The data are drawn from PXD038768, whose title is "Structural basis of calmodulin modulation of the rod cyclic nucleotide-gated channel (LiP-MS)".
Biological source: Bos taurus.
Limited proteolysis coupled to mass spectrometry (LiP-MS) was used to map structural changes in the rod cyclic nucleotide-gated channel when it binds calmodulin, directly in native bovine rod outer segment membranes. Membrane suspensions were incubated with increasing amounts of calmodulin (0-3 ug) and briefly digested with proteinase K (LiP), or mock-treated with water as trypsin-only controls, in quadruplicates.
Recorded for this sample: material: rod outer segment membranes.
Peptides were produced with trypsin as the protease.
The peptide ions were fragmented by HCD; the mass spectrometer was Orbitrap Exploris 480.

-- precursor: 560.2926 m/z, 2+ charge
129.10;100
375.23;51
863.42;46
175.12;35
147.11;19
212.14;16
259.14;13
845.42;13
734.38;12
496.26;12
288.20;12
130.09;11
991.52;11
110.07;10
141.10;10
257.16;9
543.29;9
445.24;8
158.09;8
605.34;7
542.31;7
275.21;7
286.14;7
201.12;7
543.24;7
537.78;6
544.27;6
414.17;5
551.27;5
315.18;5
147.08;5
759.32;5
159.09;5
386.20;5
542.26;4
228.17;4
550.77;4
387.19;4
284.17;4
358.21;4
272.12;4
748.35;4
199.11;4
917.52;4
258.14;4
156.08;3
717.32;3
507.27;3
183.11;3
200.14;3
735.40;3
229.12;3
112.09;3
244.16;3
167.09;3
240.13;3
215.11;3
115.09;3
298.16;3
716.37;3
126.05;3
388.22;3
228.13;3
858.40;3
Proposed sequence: (cam)-AKEEGSWKK
Reliability: probable
Molecular formula: C49H78N14O16; Calculated monoisotopic mass: 1118.5720 Da; Bonds covered: 6 of 8; Taxon: Bos taurus; Measured neutral mass: 1118.571 Da
Peak annotations: 129.10 y1-H2O, 863.42 y7, 147.11 y1, 845.42 y7-H2O, 734.38 y6, 496.26 y8++, 130.09 y1-NH3, 991.52 y8, 257.16 b2, 605.34 y5, 275.21 y2, 159.09 immonium W, 386.20 b3, 387.19 int KEE, 358.21 a3, 240.13 b2-NH3, 716.37 y6-H2O